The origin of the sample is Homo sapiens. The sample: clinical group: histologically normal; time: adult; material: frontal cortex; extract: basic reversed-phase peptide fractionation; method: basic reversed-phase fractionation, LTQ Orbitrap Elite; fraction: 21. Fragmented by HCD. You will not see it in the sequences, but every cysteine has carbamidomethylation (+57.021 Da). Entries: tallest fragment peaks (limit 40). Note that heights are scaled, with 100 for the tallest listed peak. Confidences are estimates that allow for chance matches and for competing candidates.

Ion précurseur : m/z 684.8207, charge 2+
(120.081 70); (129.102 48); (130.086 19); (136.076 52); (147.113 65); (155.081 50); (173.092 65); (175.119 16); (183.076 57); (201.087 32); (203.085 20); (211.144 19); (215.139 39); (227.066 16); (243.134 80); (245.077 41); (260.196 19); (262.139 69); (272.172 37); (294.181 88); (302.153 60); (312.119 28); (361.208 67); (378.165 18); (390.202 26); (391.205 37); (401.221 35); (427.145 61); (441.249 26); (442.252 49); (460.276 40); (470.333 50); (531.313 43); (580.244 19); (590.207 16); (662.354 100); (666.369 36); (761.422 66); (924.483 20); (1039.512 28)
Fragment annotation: 147.113 -> y1 +K | 262.139 -> y2 +D | 361.208 -> y3 +V | 460.276 -> y4 +V | 531.313 -> y5 +A | 662.354 -> y6 +M | 761.422 -> y7 +V | 924.483 -> y8 +Y | 1039.512 -> y9 +D | 201.087 -> b2 +EA | 129.102 -> y1-H2O | 130.086 -> y1-NH3 | 183.076 -> b2-H2O | 312.119 -> b3-H2O | 427.145 -> b4-H2O | 590.207 -> b5-H2O | 173.092 -> a2 | 203.085 -> int. MA | 227.066 -> int. ED-H2O | 245.077 -> int. ED | 302.153 -> int. VMA | 378.165 -> int. DYV | 401.221 -> int. VMAV | 136.076 -> Y immonium
Top hit: EAEDYVMAVVDK
Estimated confidence: confident, 99%
Molecular formula: C59H93N13O22S | Theoretical neutral mass: 1367.6279 Da | Mass error: -0.8 ppm | Share of listed intensity explained: 62% | Backbone bonds with an ion: 10 of 11 | Observed mass: 1367.627 Da